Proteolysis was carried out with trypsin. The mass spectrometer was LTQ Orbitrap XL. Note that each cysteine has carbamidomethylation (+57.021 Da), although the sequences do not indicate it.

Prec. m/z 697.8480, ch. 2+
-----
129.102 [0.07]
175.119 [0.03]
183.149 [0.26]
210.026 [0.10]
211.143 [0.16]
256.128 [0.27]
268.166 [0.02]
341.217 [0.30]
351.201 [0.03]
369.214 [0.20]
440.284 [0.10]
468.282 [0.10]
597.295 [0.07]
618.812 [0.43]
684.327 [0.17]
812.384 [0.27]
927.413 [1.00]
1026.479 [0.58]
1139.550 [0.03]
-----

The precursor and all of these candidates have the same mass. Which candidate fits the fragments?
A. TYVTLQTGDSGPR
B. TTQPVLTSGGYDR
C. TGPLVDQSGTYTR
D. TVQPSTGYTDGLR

Answer C: TGPLVDQSGTYTR.

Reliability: 99%
Peak labels: y1 = 175.119, internal PL-CO = 183.149, internal PL = 211.143, b3 = 256.128, internal GPL = 268.166, a4 = 341.217, b4-H2O = 351.201, b4 = 369.214, a5 = 440.284, b5 = 468.282, y5 = 597.295, y11++ = 618.812, y6 = 684.327, y7 = 812.384, y8 = 927.413, y9 = 1026.479, y10 = 1139.550